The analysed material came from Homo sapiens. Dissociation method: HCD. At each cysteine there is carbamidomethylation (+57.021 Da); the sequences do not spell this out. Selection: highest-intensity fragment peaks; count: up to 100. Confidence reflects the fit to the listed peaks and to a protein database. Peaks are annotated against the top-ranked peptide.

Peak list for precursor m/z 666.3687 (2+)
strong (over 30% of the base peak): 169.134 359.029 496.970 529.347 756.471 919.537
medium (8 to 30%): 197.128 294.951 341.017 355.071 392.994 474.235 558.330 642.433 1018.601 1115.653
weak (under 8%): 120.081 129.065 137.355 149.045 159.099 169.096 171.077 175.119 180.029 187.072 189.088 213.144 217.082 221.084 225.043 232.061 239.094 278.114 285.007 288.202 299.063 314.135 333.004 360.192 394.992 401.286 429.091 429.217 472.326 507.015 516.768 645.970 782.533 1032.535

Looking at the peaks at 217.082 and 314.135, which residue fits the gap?
Spacing 97.053 -> proline (P), residue mass 97.053.

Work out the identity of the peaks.
ion	m/z
int(GA)	129.065
int(PV-28)	169.134
y1	175.119
a2	189.088
int(PV)	197.128
b2	217.082
int(YN)	278.114
y2	288.202
b3	314.135
int(PVY)	360.192
y3	401.286
y4	472.326
int(PVYN)	474.235
y5	529.347
y10^2	558.330
y6	642.433
y7	756.471
y8	919.537
y9	1018.601
y10	1115.653

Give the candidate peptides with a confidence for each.
TDPVYNIGALLR
Reliability: 99%